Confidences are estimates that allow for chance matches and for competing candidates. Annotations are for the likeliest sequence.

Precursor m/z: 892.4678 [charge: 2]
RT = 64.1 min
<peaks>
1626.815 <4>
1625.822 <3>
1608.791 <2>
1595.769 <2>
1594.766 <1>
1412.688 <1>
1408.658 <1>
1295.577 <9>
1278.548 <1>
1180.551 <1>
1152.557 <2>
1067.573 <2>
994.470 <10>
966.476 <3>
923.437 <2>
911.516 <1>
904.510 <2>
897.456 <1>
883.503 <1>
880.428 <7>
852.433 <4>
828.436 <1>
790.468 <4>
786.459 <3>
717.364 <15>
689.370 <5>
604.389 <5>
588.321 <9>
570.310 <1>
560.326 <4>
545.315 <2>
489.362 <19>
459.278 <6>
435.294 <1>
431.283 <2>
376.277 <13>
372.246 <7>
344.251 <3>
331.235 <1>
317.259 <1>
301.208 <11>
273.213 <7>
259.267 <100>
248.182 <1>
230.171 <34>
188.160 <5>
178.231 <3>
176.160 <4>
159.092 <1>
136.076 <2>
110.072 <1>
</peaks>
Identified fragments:
136.076	imm(Y)
159.092	imm(W)
230.171	cleaved tag
273.213	a1
301.208	b1
344.251	a2
372.246	b2
376.277	y1
431.283	a3
459.278	b3
489.362	y2
560.326	a4
570.310	b4-H2O
588.321	b4
604.389	y3
689.370	a5
717.364	b5
790.468	y4
852.433	a6
880.428	b6
904.510	y5
966.476	a7
994.470	b7
1067.573	y6
1152.557	a8
1180.551	b8
1278.548	b9-NH3
1295.577	b9
1408.658	b10
1412.688	y9
Hits:
* [TMT6plex]-AASEEYNWDLK[TMT6plex] (firm)
Chemical formula: C75[13C]8H124N16[15N]2O25
Calculated monoisotopic mass: 1782.9194 Da
Bonds covered: 10 of 10
Species: Bacillus subtilis
Measured neutral mass: 1782.921 Da

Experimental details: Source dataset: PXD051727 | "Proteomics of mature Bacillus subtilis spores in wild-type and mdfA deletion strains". Taxonomy: Bacillus subtilis PY79. Recorded for this sample: strain: PY79; material: mature spores; extract: high pH reversed-phase peptide fraction; fraction: 3. Proteolysis: trypsin. The instrument was Orbitrap Fusion.